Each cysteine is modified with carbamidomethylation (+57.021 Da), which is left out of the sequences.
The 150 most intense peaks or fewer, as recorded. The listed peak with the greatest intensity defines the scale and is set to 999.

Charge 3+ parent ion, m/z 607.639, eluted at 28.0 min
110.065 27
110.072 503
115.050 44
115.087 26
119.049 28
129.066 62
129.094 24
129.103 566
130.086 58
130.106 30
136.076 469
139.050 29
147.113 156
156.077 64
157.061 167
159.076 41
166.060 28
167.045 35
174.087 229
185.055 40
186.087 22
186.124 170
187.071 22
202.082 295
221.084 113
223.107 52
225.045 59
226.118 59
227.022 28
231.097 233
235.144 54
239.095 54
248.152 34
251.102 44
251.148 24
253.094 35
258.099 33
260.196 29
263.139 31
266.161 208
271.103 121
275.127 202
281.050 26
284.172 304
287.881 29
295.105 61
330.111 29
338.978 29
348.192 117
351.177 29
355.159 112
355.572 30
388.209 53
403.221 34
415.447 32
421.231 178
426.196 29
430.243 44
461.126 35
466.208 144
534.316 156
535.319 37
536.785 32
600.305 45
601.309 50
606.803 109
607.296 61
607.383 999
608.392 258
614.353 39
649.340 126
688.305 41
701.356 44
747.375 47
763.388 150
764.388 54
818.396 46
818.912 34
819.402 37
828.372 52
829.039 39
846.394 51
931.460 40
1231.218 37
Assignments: 147.113 y1, 284.172 y2, 421.231 y3, 534.316 y4, 649.340 y5, 763.388 y6, 818.396 y14 2+, 186.124 b2, 129.103 y1-H2O, 130.086 y1-NH3, 266.161 y2-H2O, 403.221 y3-H2O, 355.159 int PQE, 388.209 int IHH, 426.196 int PQEA, 110.072 imm. H, 136.076 imm. Y, 130.106 y1-H2O M+1, 535.319 y4 M+1, 764.388 y6 M+1
Proposed peptides: {"GKPQEAVYGQNDIHHK": 0.90}
Theoretical neutral mass: 1819.8965 Da
Bonds covered: 7 of 15
Organism: Homo sapiens
Neutral mass: 1819.895 Da
Residues the ladder does not order: G1-K2, P3-Q10

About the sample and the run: The sample under study is from Homo sapiens. How were the ions fragmented? By HCD.